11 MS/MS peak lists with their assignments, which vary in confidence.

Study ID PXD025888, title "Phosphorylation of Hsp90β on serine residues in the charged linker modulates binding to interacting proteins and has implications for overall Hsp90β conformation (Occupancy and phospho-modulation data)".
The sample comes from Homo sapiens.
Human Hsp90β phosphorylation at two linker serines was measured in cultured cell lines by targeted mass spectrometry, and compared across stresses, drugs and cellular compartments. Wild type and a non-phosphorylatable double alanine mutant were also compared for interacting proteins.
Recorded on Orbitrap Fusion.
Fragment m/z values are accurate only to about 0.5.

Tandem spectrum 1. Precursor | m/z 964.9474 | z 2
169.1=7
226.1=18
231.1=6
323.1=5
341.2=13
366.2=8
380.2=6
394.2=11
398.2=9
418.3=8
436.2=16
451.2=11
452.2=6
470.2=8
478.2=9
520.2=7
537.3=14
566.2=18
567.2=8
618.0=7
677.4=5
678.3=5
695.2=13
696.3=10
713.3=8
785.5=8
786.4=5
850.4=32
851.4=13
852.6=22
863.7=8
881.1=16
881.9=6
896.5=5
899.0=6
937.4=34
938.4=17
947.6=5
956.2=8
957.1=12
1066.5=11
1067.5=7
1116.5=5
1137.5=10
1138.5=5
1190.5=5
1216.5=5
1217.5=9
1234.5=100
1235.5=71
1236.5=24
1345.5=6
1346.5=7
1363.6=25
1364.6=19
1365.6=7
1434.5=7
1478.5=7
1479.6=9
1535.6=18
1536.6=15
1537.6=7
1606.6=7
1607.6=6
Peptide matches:
- PAGPAGDEPAESPSETPGPR(+10) | 0.99
Mass error: +0.8 ppm; Matched intensity: 76%; Order not fixed by the main ion series: P1-A2, P13-E15, P17-R20
Ion assignments:
169.1=7 [b2]
226.1=18 [b3]
231.1=6 [n/a]
323.1=5 [b4]
341.2=13 [n/a]
366.2=8 [a5]
380.2=6 [n/a]
394.2=11 [b5]
398.2=9 [n/a]
418.3=8 [y4-H2O]
436.2=16 [y4]
451.2=11 [b6]
452.2=6 [n/a]
470.2=8 [n/a]
478.2=9 [n/a]
520.2=7 [y5-NH3]
537.3=14 [y5]
566.2=18 [b7]
567.2=8 [b7 13C]
618.0=7 [y12^2+]
677.4=5 [b8-H2O]
678.3=5 [n/a]
695.2=13 [b8]
696.3=10 [n/a]
713.3=8 [n/a]
785.5=8 [n/a]
786.4=5 [n/a]
850.4=32 [y8]
851.4=13 [y8 13C]
852.6=22 [y17^2+]
863.7=8 [n/a]
881.1=16 [y18^2+]
881.9=6 [n/a]
896.5=5 [n/a]
899.0=6 [n/a]
937.4=34 [y9]
938.4=17 [y9 13C]
947.6=5 [n/a]
956.2=8 [precursor-H2O^2+]
957.1=12 [n/a]
1066.5=11 [y10]
1067.5=7 [y10 13C]
1116.5=5 [n/a]
1137.5=10 [y11]
1138.5=5 [y11 13C]
1190.5=5 [n/a]
1216.5=5 [y12-H2O]
1217.5=9 [y12-NH3]
1234.5=100 [y12]
1235.5=71 [y12 13C]
1236.5=24 [n/a]
1345.5=6 [y13-H2O]
1346.5=7 [y13-NH3]
1363.6=25 [y13]
1364.6=19 [y13 13C]
1365.6=7 [n/a]
1434.5=7 [n/a]
1478.5=7 [y14]
1479.6=9 [n/a]
1535.6=18 [y15]
1536.6=15 [y15 13C]
1537.6=7 [n/a]
1606.6=7 [y16]
1607.6=6 [y16 13C]

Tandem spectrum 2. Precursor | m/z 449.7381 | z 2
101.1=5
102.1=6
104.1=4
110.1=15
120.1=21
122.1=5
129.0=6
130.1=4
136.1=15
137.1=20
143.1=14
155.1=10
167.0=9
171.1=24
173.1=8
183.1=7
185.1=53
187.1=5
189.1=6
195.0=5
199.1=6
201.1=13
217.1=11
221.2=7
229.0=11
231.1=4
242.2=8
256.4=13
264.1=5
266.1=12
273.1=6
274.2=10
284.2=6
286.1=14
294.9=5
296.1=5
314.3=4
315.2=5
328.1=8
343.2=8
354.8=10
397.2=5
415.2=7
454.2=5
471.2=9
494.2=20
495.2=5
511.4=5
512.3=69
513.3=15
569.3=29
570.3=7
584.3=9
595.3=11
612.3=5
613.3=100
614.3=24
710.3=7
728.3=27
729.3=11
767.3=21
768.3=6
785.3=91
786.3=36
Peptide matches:
- IGDTPMVR(+10) | 0.99
Mass error: -0.1 ppm; Matched intensity: 62%; Order not fixed by the main ion series: none
Ion assignments:
101.1=5 [n/a]
102.1=6 [n/a]
104.1=4 [Imm-M]
110.1=15 [n/a]
120.1=21 [n/a]
122.1=5 [n/a]
129.0=6 [n/a]
130.1=4 [n/a]
136.1=15 [n/a]
137.1=20 [n/a]
143.1=14 [a2]
155.1=10 [n/a]
167.0=9 [y1-H2O]
171.1=24 [b2]
173.1=8 [n/a]
183.1=7 [n/a]
185.1=53 [y1]
187.1=5 [n/a]
189.1=6 [n/a]
195.0=5 [n/a]
199.1=6 [n/a]
201.1=13 [n/a]
217.1=11 [n/a]
221.2=7 [n/a]
229.0=11 [n/a]
231.1=4 [n/a]
242.2=8 [n/a]
256.4=13 [n/a]
264.1=5 [n/a]
266.1=12 [y2-H2O]
273.1=6 [n/a]
274.2=10 [n/a]
284.2=6 [y2]
286.1=14 [b3]
294.9=5 [n/a]
296.1=5 [n/a]
314.3=4 [n/a]
315.2=5 [n/a]
328.1=8 [n/a]
343.2=8 [n/a]
354.8=10 [n/a]
397.2=5 [y3-H2O]
415.2=7 [y3]
454.2=5 [n/a]
471.2=9 [n/a]
494.2=20 [y4-H2O]
495.2=5 [n/a]
511.4=5 [n/a]
512.3=69 [y4]
513.3=15 [y4 13C]
569.3=29 [n/a]
570.3=7 [n/a]
584.3=9 [n/a]
595.3=11 [y5-H2O]
612.3=5 [n/a]
613.3=100 [y5]
614.3=24 [y5 13C]
710.3=7 [y6-H2O]
728.3=27 [y6]
729.3=11 [y6 13C]
767.3=21 [y7-H2O]
768.3=6 [n/a]
785.3=91 [y7]
786.3=36 [y7 13C]

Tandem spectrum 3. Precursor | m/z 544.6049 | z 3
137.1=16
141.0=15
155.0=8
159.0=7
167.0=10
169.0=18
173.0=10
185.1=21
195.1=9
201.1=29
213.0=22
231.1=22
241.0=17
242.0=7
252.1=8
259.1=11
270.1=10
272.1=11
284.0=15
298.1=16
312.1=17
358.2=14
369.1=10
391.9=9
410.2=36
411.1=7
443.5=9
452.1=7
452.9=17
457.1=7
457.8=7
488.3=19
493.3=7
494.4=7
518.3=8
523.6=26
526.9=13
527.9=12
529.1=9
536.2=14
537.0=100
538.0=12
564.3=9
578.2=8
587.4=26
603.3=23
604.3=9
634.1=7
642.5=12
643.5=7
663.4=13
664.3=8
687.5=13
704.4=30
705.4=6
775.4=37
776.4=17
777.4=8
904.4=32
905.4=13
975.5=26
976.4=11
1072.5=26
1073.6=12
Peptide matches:
- EEAETPAEATGK(+8)PQR(+10) | 0.99
Mass error: +0.7 ppm; Matched intensity: 55%; Order not fixed by the main ion series: A3-E4, G11-K12, P13-Q14
Ion assignments:
137.1=16 [n/a]
141.0=15 [n/a]
155.0=8 [n/a]
159.0=7 [n/a]
167.0=10 [n/a]
169.0=18 [n/a]
173.0=10 [n/a]
185.1=21 [y1]
195.1=9 [n/a]
201.1=29 [n/a]
213.0=22 [n/a]
231.1=22 [a2]
241.0=17 [b2-H2O]
242.0=7 [n/a]
252.1=8 [n/a]
259.1=11 [b2]
270.1=10 [n/a]
272.1=11 [n/a]
284.0=15 [n/a]
298.1=16 [n/a]
312.1=17 [b3-H2O]
358.2=14 [n/a]
369.1=10 [n/a]
391.9=9 [n/a]
410.2=36 [y3]
411.1=7 [y3 13C]
443.5=9 [n/a]
452.1=7 [n/a]
452.9=17 [y8^2+]
457.1=7 [n/a]
457.8=7 [n/a]
488.3=19 [y9^2+]
493.3=7 [n/a]
494.4=7 [n/a]
518.3=8 [n/a]
523.6=26 [n/a]
526.9=13 [n/a]
527.9=12 [n/a]
529.1=9 [n/a]
536.2=14 [n/a]
537.0=100 [y10^2+]
538.0=12 [n/a]
564.3=9 [n/a]
578.2=8 [n/a]
587.4=26 [y11^2+]
603.3=23 [y5]
604.3=9 [y5 13C]
634.1=7 [n/a]
642.5=12 [n/a]
643.5=7 [n/a]
663.4=13 [n/a]
664.3=8 [n/a]
687.5=13 [y13^2+]
704.4=30 [y6]
705.4=6 [y6 13C]
775.4=37 [y7]
776.4=17 [y7 13C]
777.4=8 [n/a]
904.4=32 [y8]
905.4=13 [y8 13C]
975.5=26 [y9]
976.4=11 [y9 13C]
1072.5=26 [y10]
1073.6=12 [y10 13C]

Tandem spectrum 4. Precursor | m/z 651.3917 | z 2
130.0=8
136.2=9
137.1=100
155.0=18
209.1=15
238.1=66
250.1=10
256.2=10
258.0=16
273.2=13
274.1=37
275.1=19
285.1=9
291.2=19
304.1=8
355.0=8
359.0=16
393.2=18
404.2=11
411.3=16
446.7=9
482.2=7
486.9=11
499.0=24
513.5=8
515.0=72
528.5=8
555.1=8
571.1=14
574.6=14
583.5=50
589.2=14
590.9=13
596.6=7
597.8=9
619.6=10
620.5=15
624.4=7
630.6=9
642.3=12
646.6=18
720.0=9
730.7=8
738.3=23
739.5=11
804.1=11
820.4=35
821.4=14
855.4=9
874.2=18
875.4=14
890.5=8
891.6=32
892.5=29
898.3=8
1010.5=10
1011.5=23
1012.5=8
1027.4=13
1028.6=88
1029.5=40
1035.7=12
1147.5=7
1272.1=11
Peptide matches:
- K(+8)HHASISELK(+8)K(+8) | 0.99
Mass error: +0.8 ppm; Matched intensity: 54%; Order not fixed by the main ion series: I6-E8
Ion assignments:
130.0=8 [n/a]
136.2=9 [n/a]
137.1=100 [y1-H2O]
155.0=18 [y1]
209.1=15 [n/a]
238.1=66 [n/a]
250.1=10 [n/a]
256.2=10 [b2-H2O]
258.0=16 [n/a]
273.2=13 [y2-H2O]
274.1=37 [b2]
275.1=19 [n/a]
285.1=9 [b5^2+]
291.2=19 [y2]
304.1=8 [n/a]
355.0=8 [n/a]
359.0=16 [n/a]
393.2=18 [b3-H2O]
404.2=11 [y3]
411.3=16 [b3]
446.7=9 [n/a]
482.2=7 [b4]
486.9=11 [n/a]
499.0=24 [n/a]
513.5=8 [n/a]
515.0=72 [y9^2+]
528.5=8 [n/a]
555.1=8 [n/a]
571.1=14 [n/a]
574.6=14 [n/a]
583.5=50 [y10^2+]
589.2=14 [n/a]
590.9=13 [n/a]
596.6=7 [n/a]
597.8=9 [n/a]
619.6=10 [n/a]
620.5=15 [n/a]
624.4=7 [n/a]
630.6=9 [n/a]
642.3=12 [precursor-H2O^2+]
646.6=18 [n/a]
720.0=9 [n/a]
730.7=8 [n/a]
738.3=23 [n/a]
739.5=11 [n/a]
804.1=11 [n/a]
820.4=35 [y7]
821.4=14 [y7 13C]
855.4=9 [n/a]
874.2=18 [n/a]
875.4=14 [n/a]
890.5=8 [n/a]
891.6=32 [y8]
892.5=29 [n/a]
898.3=8 [b8]
1010.5=10 [y9-H2O]
1011.5=23 [b9]
1012.5=8 [b9 13C]
1027.4=13 [n/a]
1028.6=88 [y9]
1029.5=40 [y9 13C]
1035.7=12 [n/a]
1147.5=7 [n/a]
1272.1=11 [n/a]

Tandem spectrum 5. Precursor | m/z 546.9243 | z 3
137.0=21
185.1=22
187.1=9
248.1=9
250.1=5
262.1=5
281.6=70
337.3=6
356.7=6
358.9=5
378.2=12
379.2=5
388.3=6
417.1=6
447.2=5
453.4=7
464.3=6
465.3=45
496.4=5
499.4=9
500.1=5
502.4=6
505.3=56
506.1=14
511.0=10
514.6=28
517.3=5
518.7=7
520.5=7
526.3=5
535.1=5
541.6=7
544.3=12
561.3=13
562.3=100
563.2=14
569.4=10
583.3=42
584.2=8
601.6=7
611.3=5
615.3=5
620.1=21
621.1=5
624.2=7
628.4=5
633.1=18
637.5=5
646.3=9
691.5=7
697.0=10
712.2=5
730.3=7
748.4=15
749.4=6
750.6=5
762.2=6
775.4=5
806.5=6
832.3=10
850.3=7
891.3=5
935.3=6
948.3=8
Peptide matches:
- K(+8)LTS(ph)DEEGEPSGK(+8)R(+10) | 0.70
- K(+8)LT(ph)SDEEGEPSGK(+8)R(+10) | 0.30
Ion assignments (top candidate):
137.0=21 [n/a]
185.1=22 [y1]
187.1=9 [n/a]
248.1=9 [n/a]
250.1=5 [b2]
262.1=5 [n/a]
281.6=70 [y5^2+]
337.3=6 [n/a]
356.7=6 [n/a]
358.9=5 [n/a]
378.2=12 [y3]
379.2=5 [n/a]
388.3=6 [n/a]
417.1=6 [n/a]
447.2=5 [y4-H2O]
453.4=7 [n/a]
464.3=6 [n/a]
465.3=45 [y4]
496.4=5 [n/a]
499.4=9 [n/a]
500.1=5 [n/a]
502.4=6 [n/a]
505.3=56 [n/a]
506.1=14 [n/a]
511.0=10 [n/a]
514.6=28 [precursor-H3PO4^3+]
517.3=5 [n/a]
518.7=7 [n/a]
520.5=7 [n/a]
526.3=5 [n/a]
535.1=5 [n/a]
541.6=7 [n/a]
544.3=12 [y5-H2O]
561.3=13 [y10^2+]
562.3=100 [y5]
563.2=14 [y5 13C]
569.4=10 [n/a]
583.3=42 [n/a]
584.2=8 [n/a]
601.6=7 [n/a]
611.3=5 [n/a]
615.3=5 [b5-H2O]
620.1=21 [n/a]
621.1=5 [n/a]
624.2=7 [n/a]
628.4=5 [n/a]
633.1=18 [b5]
637.5=5 [n/a]
646.3=9 [y12-H3PO4^2+]
691.5=7 [y6]
697.0=10 [n/a]
712.2=5 [n/a]
730.3=7 [n/a]
748.4=15 [y7]
749.4=6 [y7 13C]
750.6=5 [n/a]
762.2=6 [b6]
775.4=5 [n/a]
806.5=6 [n/a]
832.3=10 [n/a]
850.3=7 [b8-H3PO4]
891.3=5 [b7]
935.3=6 [n/a]
948.3=8 [b8]

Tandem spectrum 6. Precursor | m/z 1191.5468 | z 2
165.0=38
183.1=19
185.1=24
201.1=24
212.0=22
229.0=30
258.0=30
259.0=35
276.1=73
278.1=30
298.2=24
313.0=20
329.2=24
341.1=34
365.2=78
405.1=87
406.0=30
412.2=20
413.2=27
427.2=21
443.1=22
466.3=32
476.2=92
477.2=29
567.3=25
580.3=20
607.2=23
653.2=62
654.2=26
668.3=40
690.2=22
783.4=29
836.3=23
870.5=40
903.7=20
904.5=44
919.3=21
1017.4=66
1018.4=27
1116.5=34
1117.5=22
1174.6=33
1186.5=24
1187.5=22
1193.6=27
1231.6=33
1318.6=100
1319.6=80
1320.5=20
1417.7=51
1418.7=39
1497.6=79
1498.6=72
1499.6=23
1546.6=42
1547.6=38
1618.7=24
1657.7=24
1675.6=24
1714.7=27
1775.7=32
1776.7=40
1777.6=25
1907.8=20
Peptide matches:
- M(ox)QEAMTQEVSDVFSDTTTPIK(+8) | 0.99
Mass error: -2.8 ppm; Matched intensity: 58%; Order not fixed by the main ion series: M1-Q2, T6-Q7, P19-K21
Ion assignments:
165.0=38 [n/a]
183.1=19 [n/a]
185.1=24 [n/a]
201.1=24 [n/a]
212.0=22 [n/a]
229.0=30 [n/a]
258.0=30 [b2-H2O]
259.0=35 [b2-NH3]
276.1=73 [b2]
278.1=30 [n/a]
298.2=24 [n/a]
313.0=20 [n/a]
329.2=24 [n/a]
341.1=34 [n/a]
365.2=78 [y3]
405.1=87 [b3]
406.0=30 [b3 13C]
412.2=20 [n/a]
413.2=27 [n/a]
427.2=21 [n/a]
443.1=22 [n/a]
466.3=32 [y4]
476.2=92 [b4]
477.2=29 [b4 13C]
567.3=25 [y5]
580.3=20 [n/a]
607.2=23 [b5]
653.2=62 [n/a]
654.2=26 [n/a]
668.3=40 [y6]
690.2=22 [b6-H2O]
783.4=29 [y7]
836.3=23 [b7]
870.5=40 [y8]
903.7=20 [n/a]
904.5=44 [n/a]
919.3=21 [n/a]
1017.4=66 [y9]
1018.4=27 [y9 13C]
1116.5=34 [y10]
1117.5=22 [y10 13C]
1174.6=33 [n/a]
1186.5=24 [n/a]
1187.5=22 [n/a]
1193.6=27 [n/a]
1231.6=33 [y11]
1318.6=100 [y12]
1319.6=80 [y12 13C]
1320.5=20 [n/a]
1417.7=51 [y13]
1418.7=39 [y13 13C]
1497.6=79 [n/a]
1498.6=72 [n/a]
1499.6=23 [n/a]
1546.6=42 [y14]
1547.6=38 [y14 13C]
1618.7=24 [n/a]
1657.7=24 [y15-NH3]
1675.6=24 [n/a]
1714.7=27 [b15]
1775.7=32 [y16]
1776.7=40 [y16 13C]
1777.6=25 [n/a]
1907.8=20 [n/a]

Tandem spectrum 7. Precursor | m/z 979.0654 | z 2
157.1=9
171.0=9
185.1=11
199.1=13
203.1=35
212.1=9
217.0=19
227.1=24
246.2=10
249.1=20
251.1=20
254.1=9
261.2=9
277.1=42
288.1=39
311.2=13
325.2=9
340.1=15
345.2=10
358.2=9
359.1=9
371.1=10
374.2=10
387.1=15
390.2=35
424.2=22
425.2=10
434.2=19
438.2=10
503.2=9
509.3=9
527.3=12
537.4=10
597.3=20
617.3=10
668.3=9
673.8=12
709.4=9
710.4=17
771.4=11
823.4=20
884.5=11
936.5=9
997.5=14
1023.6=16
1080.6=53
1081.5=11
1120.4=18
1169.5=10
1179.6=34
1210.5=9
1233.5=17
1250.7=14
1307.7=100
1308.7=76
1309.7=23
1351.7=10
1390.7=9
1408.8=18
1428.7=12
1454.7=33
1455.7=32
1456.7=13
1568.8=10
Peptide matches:
- YLLLFPNVLLMLSASPR(+10) | 0.99
Mass error: +0.8 ppm; Matched intensity: 37%; Order not fixed by the main ion series: Y1-L2, N7-V8, M11-L12, S13-P16
Ion assignments:
157.1=9 [n/a]
171.0=9 [n/a]
185.1=11 [y1]
199.1=13 [n/a]
203.1=35 [n/a]
212.1=9 [n/a]
217.0=19 [n/a]
227.1=24 [n/a]
246.2=10 [n/a]
249.1=20 [a2]
251.1=20 [n/a]
254.1=9 [n/a]
261.2=9 [n/a]
277.1=42 [b2]
288.1=39 [n/a]
311.2=13 [n/a]
325.2=9 [n/a]
340.1=15 [n/a]
345.2=10 [n/a]
358.2=9 [n/a]
359.1=9 [n/a]
371.1=10 [n/a]
374.2=10 [n/a]
387.1=15 [n/a]
390.2=35 [b3]
424.2=22 [n/a]
425.2=10 [n/a]
434.2=19 [n/a]
438.2=10 [n/a]
503.2=9 [b4]
509.3=9 [y5-H2O]
527.3=12 [y5]
537.4=10 [n/a]
597.3=20 [n/a]
617.3=10 [n/a]
668.3=9 [n/a]
673.8=12 [n/a]
709.4=9 [n/a]
710.4=17 [n/a]
771.4=11 [y7]
823.4=20 [n/a]
884.5=11 [y8]
936.5=9 [n/a]
997.5=14 [y9]
1023.6=16 [n/a]
1080.6=53 [n/a]
1081.5=11 [n/a]
1120.4=18 [n/a]
1169.5=10 [b10-NH3]
1179.6=34 [n/a]
1210.5=9 [y11]
1233.5=17 [n/a]
1250.7=14 [n/a]
1307.7=100 [y12]
1308.7=76 [y12 13C]
1309.7=23 [n/a]
1351.7=10 [n/a]
1390.7=9 [n/a]
1408.8=18 [n/a]
1428.7=12 [n/a]
1454.7=33 [y13]
1455.7=32 [y13 13C]
1456.7=13 [n/a]
1568.8=10 [n/a]

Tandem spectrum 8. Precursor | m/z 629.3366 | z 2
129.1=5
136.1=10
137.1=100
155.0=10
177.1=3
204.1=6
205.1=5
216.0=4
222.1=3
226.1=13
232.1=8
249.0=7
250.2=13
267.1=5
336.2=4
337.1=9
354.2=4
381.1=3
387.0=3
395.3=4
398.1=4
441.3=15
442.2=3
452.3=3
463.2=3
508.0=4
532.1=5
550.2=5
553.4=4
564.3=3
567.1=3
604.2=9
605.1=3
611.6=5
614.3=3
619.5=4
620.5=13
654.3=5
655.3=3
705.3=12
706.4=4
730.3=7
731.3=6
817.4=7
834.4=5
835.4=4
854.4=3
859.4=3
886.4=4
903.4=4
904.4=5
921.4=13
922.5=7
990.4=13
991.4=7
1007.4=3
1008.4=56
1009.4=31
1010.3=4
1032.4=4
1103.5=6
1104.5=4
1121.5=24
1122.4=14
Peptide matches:
- K(+8)LSSETYSQAK(+8) | 0.99
Mass error: +0.3 ppm; Matched intensity: 75%; Order not fixed by the main ion series: none
Ion assignments:
129.1=5 [n/a]
136.1=10 [Imm-Y]
137.1=100 [y1-H2O]
155.0=10 [y1]
177.1=3 [n/a]
204.1=6 [n/a]
205.1=5 [n/a]
216.0=4 [n/a]
222.1=3 [a2]
226.1=13 [y2]
232.1=8 [b2-H2O]
249.0=7 [n/a]
250.2=13 [b2]
267.1=5 [n/a]
336.2=4 [y3-H2O]
337.1=9 [b3]
354.2=4 [y3]
381.1=3 [n/a]
387.0=3 [n/a]
395.3=4 [n/a]
398.1=4 [n/a]
441.3=15 [y4]
442.2=3 [y4 13C]
452.3=3 [n/a]
463.2=3 [n/a]
508.0=4 [n/a]
532.1=5 [n/a]
550.2=5 [n/a]
553.4=4 [n/a]
564.3=3 [n/a]
567.1=3 [n/a]
604.2=9 [y5]
605.1=3 [y5 13C]
611.6=5 [n/a]
614.3=3 [n/a]
619.5=4 [n/a]
620.5=13 [precursor-H2O^2+]
654.3=5 [b6]
655.3=3 [b6 13C]
705.3=12 [y6]
706.4=4 [y6 13C]
730.3=7 [n/a]
731.3=6 [n/a]
817.4=7 [b7]
834.4=5 [y7]
835.4=4 [n/a]
854.4=3 [n/a]
859.4=3 [n/a]
886.4=4 [b8-H2O]
903.4=4 [y8-H2O]
904.4=5 [n/a]
921.4=13 [y8]
922.5=7 [y8 13C]
990.4=13 [y9-H2O]
991.4=7 [n/a]
1007.4=3 [n/a]
1008.4=56 [y9]
1009.4=31 [y9 13C]
1010.3=4 [n/a]
1032.4=4 [b9]
1103.5=6 [n/a]
1104.5=4 [n/a]
1121.5=24 [y10]
1122.4=14 [y10 13C]

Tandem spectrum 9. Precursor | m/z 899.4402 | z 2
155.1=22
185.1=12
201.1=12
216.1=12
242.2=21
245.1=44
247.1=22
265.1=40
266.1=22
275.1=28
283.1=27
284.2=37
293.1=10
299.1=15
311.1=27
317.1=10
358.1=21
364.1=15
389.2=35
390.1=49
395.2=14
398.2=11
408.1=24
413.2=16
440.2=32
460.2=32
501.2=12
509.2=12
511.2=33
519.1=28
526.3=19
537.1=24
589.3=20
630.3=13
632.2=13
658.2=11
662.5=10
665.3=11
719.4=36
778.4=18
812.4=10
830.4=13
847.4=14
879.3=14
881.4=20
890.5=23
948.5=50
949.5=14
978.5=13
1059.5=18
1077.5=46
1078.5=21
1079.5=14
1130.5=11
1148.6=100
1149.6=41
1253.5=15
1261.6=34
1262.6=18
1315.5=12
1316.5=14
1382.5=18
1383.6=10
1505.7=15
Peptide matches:
- EYDELAETQGK(+8)LEEK(+8) | 0.99
Mass error: +0.4 ppm; Matched intensity: 55%; Order not fixed by the main ion series: E1-Y2
Ion assignments:
155.1=22 [y1]
185.1=12 [n/a]
201.1=12 [n/a]
216.1=12 [n/a]
242.2=21 [n/a]
245.1=44 [n/a]
247.1=22 [n/a]
265.1=40 [a2]
266.1=22 [n/a]
275.1=28 [b2-H2O]
283.1=27 [n/a]
284.2=37 [y2]
293.1=10 [b2]
299.1=15 [n/a]
311.1=27 [n/a]
317.1=10 [n/a]
358.1=21 [n/a]
364.1=15 [n/a]
389.2=35 [n/a]
390.1=49 [b3-H2O]
395.2=14 [y3-H2O]
398.2=11 [n/a]
408.1=24 [b3]
413.2=16 [y3]
440.2=32 [n/a]
460.2=32 [n/a]
501.2=12 [n/a]
509.2=12 [a4 or y4-NH3]
511.2=33 [n/a]
519.1=28 [b4-H2O]
526.3=19 [y4]
537.1=24 [b4]
589.3=20 [n/a]
630.3=13 [n/a]
632.2=13 [b5-H2O]
658.2=11 [n/a]
662.5=10 [y5]
665.3=11 [n/a]
719.4=36 [y6]
778.4=18 [n/a]
812.4=10 [n/a]
830.4=13 [y7-NH3]
847.4=14 [y7]
879.3=14 [n/a]
881.4=20 [n/a]
890.5=23 [precursor-H2O^2+]
948.5=50 [y8]
949.5=14 [y8 13C]
978.5=13 [n/a]
1059.5=18 [y9-H2O]
1077.5=46 [y9]
1078.5=21 [y9 13C]
1079.5=14 [n/a]
1130.5=11 [n/a]
1148.6=100 [y10]
1149.6=41 [y10 13C]
1253.5=15 [n/a]
1261.6=34 [y11]
1262.6=18 [y11 13C]
1315.5=12 [n/a]
1316.5=14 [n/a]
1382.5=18 [n/a]
1383.6=10 [n/a]
1505.7=15 [y13]

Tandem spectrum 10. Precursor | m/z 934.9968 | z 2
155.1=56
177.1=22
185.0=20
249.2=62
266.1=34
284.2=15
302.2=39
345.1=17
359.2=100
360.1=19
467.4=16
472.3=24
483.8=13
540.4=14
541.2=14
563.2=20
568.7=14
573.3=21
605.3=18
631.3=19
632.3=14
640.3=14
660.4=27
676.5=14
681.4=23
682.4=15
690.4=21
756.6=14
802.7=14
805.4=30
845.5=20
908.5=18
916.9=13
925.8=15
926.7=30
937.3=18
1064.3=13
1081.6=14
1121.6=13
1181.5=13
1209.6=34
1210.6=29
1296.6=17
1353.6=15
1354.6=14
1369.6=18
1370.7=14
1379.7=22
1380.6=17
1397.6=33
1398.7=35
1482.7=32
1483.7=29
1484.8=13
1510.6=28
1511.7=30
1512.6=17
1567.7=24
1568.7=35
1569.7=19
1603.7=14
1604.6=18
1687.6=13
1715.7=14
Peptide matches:
- VR(+10)PAELEQFESTIGFK(+8) | 0.99
Mass error: -0.4 ppm; Matched intensity: 58%; Order not fixed by the main ion series: V1-R2, P3-E5, F9-E10
Ion assignments:
155.1=56 [y1]
177.1=22 [n/a]
185.0=20 [n/a]
249.2=62 [b2-NH3]
266.1=34 [b2]
284.2=15 [y2-H2O]
302.2=39 [y2]
345.1=17 [b3-H2O]
359.2=100 [y3]
360.1=19 [y3 13C]
467.4=16 [b8^2+]
472.3=24 [y4]
483.8=13 [n/a]
540.4=14 [n/a]
541.2=14 [n/a]
563.2=20 [b5]
568.7=14 [n/a]
573.3=21 [y5]
605.3=18 [b10^2+]
631.3=19 [n/a]
632.3=14 [n/a]
640.3=14 [n/a]
660.4=27 [y6]
676.5=14 [b6]
681.4=23 [n/a]
682.4=15 [n/a]
690.4=21 [n/a]
756.6=14 [n/a]
802.7=14 [y14^2+]
805.4=30 [b7]
845.5=20 [n/a]
908.5=18 [n/a]
916.9=13 [n/a]
925.8=15 [precursor-H2O^2+]
926.7=30 [n/a]
937.3=18 [n/a]
1064.3=13 [n/a]
1081.6=14 [n/a]
1121.6=13 [n/a]
1181.5=13 [a10]
1209.6=34 [b10]
1210.6=29 [b10 13C]
1296.6=17 [b11]
1353.6=15 [n/a]
1354.6=14 [n/a]
1369.6=18 [n/a]
1370.7=14 [n/a]
1379.7=22 [b12-H2O]
1380.6=17 [n/a]
1397.6=33 [b12]
1398.7=35 [b12 13C]
1482.7=32 [n/a]
1483.7=29 [n/a]
1484.8=13 [n/a]
1510.6=28 [b13]
1511.7=30 [b13 13C]
1512.6=17 [n/a]
1567.7=24 [b14]
1568.7=35 [n/a]
1569.7=19 [n/a]
1603.7=14 [y14]
1604.6=18 [y14 13C]
1687.6=13 [n/a]
1715.7=14 [n/a]

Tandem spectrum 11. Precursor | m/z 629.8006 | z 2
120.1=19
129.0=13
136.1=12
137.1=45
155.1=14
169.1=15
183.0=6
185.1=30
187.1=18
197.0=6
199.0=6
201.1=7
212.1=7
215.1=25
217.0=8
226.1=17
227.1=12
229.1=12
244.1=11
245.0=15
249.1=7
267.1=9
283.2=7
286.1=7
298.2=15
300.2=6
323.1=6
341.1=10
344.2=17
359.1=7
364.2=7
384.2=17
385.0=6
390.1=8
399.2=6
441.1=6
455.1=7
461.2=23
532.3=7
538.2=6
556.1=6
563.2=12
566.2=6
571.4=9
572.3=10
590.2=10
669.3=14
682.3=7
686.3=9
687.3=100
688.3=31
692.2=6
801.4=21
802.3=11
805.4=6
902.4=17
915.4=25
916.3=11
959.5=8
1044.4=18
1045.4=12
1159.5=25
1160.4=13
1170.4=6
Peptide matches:
- VDENNPEYLR(+10) | 0.99
Mass error: +0.1 ppm; Matched intensity: 53%; Order not fixed by the main ion series: none
Ion assignments:
120.1=19 [n/a]
129.0=13 [n/a]
136.1=12 [Imm-Y]
137.1=45 [n/a]
155.1=14 [n/a]
169.1=15 [n/a]
183.0=6 [n/a]
185.1=30 [y1]
187.1=18 [a2]
197.0=6 [b2-H2O]
199.0=6 [n/a]
201.1=7 [n/a]
212.1=7 [n/a]
215.1=25 [b2]
217.0=8 [n/a]
226.1=17 [n/a]
227.1=12 [n/a]
229.1=12 [n/a]
244.1=11 [n/a]
245.0=15 [n/a]
249.1=7 [n/a]
267.1=9 [n/a]
283.2=7 [n/a]
286.1=7 [n/a]
298.2=15 [y2]
300.2=6 [n/a]
323.1=6 [n/a]
341.1=10 [n/a]
344.2=17 [b3 or y5^2+]
359.1=7 [n/a]
364.2=7 [n/a]
384.2=17 [n/a]
385.0=6 [n/a]
390.1=8 [n/a]
399.2=6 [n/a]
441.1=6 [b4-NH3]
455.1=7 [n/a]
461.2=23 [y3]
532.3=7 [n/a]
538.2=6 [n/a]
556.1=6 [n/a]
563.2=12 [n/a]
566.2=6 [n/a]
571.4=9 [y9-H2O^2+]
572.3=10 [y4-H2O or b5]
590.2=10 [y4]
669.3=14 [b6]
682.3=7 [n/a]
686.3=9 [n/a]
687.3=100 [y5]
688.3=31 [y5 13C]
692.2=6 [n/a]
801.4=21 [y6]
802.3=11 [y6 13C]
805.4=6 [n/a]
902.4=17 [n/a]
915.4=25 [y7]
916.3=11 [y7 13C]
959.5=8 [n/a]
1044.4=18 [y8]
1045.4=12 [y8 13C]
1159.5=25 [y9]
1160.4=13 [y9 13C]
1170.4=6 [n/a]